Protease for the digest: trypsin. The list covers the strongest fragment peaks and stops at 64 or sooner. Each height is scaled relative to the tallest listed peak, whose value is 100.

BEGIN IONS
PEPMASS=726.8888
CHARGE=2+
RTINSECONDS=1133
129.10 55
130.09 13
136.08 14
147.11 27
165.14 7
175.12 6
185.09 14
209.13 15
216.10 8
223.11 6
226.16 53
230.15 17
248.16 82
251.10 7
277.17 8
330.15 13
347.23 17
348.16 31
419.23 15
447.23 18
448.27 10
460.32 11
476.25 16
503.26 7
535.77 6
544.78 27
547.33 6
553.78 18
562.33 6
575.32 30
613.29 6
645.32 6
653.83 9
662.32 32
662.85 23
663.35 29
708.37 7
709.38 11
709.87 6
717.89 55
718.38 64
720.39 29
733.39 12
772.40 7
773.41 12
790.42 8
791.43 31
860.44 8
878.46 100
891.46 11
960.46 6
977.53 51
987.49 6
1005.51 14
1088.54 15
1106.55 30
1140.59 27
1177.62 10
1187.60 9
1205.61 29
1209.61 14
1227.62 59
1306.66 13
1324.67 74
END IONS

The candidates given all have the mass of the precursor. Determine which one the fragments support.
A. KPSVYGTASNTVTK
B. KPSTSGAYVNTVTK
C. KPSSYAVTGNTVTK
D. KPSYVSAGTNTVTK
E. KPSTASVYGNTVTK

D, sequence KPSYVSAGTNTVTK.

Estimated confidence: 99%
Peak assignments: y1-H2O at 129.10 | y1-NH3 at 130.09 | imm. Y at 136.08 | y1 at 147.11 | int(PS) at 185.09 | b2-NH3 at 209.13 | int(TN) at 216.10 | int(SY-CO) at 223.11 | b2 at 226.16 | y2-H2O at 230.15 | y2 at 248.16 | int(SY) at 251.10 | int(PSY-H2O) at 330.15 | y3 at 347.23 | int(PSY) at 348.16 | int(PSYV) at 447.23 | y4 at 448.27 | b4 at 476.25 | b10^2+ at 503.26 | b11-H2O^2+ at 544.78 | a5 at 547.33 | b11^2+ at 553.78 | y5 at 562.33 | b5 at 575.32 | b6-NH3 at 645.32 | b13^2+ at 653.83 | y13^2+ at 662.85 | y13^2+ 13C at 663.35 | p-H2O^2+ at 717.89 | p-NH3^2+ at 718.38 | y7 at 720.39 | b7 at 733.39 | b8-H2O at 772.40 | y8-H2O at 773.41 | b8 at 790.42 | y8 at 791.43 | y9 at 878.46 | b9 at 891.46 | y10 at 977.53 | b10-H2O at 987.49 | b10 at 1005.51 | b11-H2O at 1088.54 | b11 at 1106.55 | y11 at 1140.59 | b12-H2O at 1187.60 | b12 at 1205.61 | y12-H2O at 1209.61 | y12 at 1227.62 | b13 at 1306.66 | y13 at 1324.67